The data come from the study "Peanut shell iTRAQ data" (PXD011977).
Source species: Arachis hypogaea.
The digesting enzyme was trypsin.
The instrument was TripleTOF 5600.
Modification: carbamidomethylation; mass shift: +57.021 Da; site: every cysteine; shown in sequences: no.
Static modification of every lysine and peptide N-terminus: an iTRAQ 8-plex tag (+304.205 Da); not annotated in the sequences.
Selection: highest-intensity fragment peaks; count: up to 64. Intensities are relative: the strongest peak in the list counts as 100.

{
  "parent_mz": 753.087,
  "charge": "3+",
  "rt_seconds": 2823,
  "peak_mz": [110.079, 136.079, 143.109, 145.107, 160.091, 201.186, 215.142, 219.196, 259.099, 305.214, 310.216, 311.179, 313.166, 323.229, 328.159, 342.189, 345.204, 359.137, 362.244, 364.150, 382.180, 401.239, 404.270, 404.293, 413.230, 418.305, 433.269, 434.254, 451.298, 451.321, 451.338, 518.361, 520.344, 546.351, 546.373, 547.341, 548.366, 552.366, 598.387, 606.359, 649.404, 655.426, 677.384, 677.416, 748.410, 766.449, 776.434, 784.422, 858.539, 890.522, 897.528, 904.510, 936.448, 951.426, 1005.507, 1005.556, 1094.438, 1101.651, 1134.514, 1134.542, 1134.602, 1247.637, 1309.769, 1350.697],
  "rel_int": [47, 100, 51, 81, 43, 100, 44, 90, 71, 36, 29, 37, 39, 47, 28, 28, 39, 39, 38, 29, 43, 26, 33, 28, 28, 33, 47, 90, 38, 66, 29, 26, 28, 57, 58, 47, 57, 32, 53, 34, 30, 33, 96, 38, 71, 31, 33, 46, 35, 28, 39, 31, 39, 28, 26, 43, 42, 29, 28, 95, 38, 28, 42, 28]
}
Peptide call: GALMVNDELLLEGFK
Reliability: 50%
Other candidates: GALMVNDELILEGFK (confidence 50%)
Leucine and isoleucine cannot be told apart here.
Observed mass: 2256.239 Da
Fragment assignments under the best match: y1 +K = 451.321, y2 +F = 598.387, y5 +LEG = 897.528, b2 +GA = 433.269, b3 +L = 546.351, b4 +M = 677.384, b6 +VN = 890.522, b9 +DEL = 1247.637, y4-H2O = 766.449, y13-NH3^2 = 904.510, a3 = 518.361